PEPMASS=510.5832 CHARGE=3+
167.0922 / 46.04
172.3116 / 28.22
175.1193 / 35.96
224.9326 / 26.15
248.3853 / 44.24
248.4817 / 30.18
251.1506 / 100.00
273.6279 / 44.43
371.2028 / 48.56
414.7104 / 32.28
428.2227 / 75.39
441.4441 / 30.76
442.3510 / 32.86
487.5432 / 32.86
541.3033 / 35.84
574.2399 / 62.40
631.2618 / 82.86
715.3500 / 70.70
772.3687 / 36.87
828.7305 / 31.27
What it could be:
1) LHYC(cam)IAC(cam)AIH(cam)SK: 0.35
Neutral mass: 1528.728 Da
Peak labels: 428.2227 is y3 +H(cam)SK; 541.3033 is y4 +I; 772.3687 is y6 +C(cam)A; 251.1506 is b2 +LH; 574.2399 is b4 +YC(cam)

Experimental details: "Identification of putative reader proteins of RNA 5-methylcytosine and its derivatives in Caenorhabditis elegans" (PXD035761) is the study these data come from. The sample is from Caenorhabditis elegans. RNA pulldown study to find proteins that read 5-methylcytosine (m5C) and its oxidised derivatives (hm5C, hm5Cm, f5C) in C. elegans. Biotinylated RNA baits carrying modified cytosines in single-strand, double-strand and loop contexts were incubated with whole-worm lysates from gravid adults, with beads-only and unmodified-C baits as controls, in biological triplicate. Experimental condition: material: whole worm lysate, RNA bait pulldown; time: gravid adult; medium: NGM plates with E. coli HB101. The protease here was trypsin. The instrument was Q Exactive. These are deconvoluted peaks, so an ion of higher charge, the precursor included, can appear at its 1+ m/z.